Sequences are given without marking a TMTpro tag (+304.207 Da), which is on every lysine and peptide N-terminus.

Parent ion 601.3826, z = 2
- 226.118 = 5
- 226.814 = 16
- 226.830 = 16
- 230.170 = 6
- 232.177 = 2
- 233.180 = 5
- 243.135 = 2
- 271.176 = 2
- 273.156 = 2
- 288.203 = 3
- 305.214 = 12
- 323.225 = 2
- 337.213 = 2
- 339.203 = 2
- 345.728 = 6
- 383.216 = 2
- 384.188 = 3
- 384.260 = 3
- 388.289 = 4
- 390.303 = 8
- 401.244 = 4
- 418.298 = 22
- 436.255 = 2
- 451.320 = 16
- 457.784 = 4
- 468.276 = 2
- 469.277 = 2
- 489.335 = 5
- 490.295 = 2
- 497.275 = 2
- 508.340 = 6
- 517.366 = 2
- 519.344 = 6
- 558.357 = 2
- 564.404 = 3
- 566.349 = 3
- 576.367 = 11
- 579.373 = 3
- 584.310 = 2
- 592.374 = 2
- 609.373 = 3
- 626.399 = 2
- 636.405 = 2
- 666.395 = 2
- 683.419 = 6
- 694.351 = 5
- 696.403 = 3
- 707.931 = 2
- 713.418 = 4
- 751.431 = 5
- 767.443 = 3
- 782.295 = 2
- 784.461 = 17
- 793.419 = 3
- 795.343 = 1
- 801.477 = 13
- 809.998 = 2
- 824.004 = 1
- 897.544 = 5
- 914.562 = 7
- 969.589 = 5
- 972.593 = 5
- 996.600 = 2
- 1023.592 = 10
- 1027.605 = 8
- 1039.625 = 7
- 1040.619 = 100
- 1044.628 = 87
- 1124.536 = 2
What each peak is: y2+ (288.203), y5+ (626.399), y6+ (683.419), y7+ (784.461), b1+ (418.298), b2+ (519.344), b3+ (576.367), b5+ (801.477), b6+ (914.562), y2-NH3+ (271.176), y3-NH3+ (384.260), y5-NH3+ (609.373), y6-NH3+ (666.395), y7-NH3+ (767.443), b3-H2O+ (558.357), a1+ (390.303), p-H2O++ (592.374), internal-PQL (339.203), internal-TGPQ (384.188), tag ion (305.214)
Possible peptides:
- ITGPQLLR (confidence 0.99)
Modified residues: only the fixed ones | Molecular formula: C48[13C]7H97N13[15N]2O14 | Theoretical neutral mass: 1200.7515 Da | Matched intensity: 25% | From protein: Uracil phosphoribosyltransferase (Bd1532, Q6MMU1) | Species: Bdellovibrio bacteriovorus | Observed mass: 1200.751 Da

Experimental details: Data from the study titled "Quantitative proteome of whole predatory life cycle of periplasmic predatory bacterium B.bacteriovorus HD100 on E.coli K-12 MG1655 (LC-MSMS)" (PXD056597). Sample source (organism): Bdellovibrio bacteriovorus HD100. Recorded for this sample: strain: HD100 and K-12 MG1655; material: cell pellet; genotype: wild type; medium: Ca/HEPES buffer. Enzyme used for proteolysis: trypsin. Run on Orbitrap Fusion Lumos.